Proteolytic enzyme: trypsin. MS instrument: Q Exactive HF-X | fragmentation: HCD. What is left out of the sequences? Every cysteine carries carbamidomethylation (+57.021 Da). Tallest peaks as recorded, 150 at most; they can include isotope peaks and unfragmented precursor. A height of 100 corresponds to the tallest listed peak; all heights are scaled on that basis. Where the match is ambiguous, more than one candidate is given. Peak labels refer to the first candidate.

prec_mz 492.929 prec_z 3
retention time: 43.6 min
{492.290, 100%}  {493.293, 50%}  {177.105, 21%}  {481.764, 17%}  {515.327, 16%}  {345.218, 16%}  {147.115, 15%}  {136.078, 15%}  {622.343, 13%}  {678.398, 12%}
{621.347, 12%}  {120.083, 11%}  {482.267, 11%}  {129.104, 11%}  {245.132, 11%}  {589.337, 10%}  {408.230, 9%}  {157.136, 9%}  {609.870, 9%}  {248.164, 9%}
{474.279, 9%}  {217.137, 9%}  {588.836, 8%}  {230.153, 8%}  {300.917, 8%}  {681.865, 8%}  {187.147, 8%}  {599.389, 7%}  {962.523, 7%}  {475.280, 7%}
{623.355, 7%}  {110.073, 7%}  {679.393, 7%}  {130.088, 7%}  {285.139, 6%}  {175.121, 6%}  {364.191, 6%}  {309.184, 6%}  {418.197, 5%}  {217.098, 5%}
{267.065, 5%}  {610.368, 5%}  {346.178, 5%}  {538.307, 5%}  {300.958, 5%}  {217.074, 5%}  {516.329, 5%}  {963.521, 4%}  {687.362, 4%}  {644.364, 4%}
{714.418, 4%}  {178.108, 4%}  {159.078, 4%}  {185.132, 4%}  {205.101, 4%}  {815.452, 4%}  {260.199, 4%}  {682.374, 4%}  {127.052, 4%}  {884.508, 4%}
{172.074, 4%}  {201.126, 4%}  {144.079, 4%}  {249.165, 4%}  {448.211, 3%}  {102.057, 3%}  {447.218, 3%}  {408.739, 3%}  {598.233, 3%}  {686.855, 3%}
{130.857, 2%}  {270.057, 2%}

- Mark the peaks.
  481.764 is y8++, 515.327 is y5+, 147.115 is y1+, 136.078 is imm Y, 678.398 is y6+, 120.083 is imm F, 482.267 is y8++ isotope, 129.104 is y1-H2O+, 589.337 is y10++ isotope, 408.230 is y7++, 588.836 is y10++, 681.865 is y12++, 962.523 is y8+, 110.073 is imm H, 130.088 is y1-NH3+, 538.307 is y9++, 516.329 is y5+ isotope, 963.521 is y8+ isotope, 815.452 is y7+, 260.199 is y2+, 172.074 is b2+, 201.126 is y4-NH3++, 144.079 is a2+, 102.057 is imm E

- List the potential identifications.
  NGETIFHYPASLK - near certain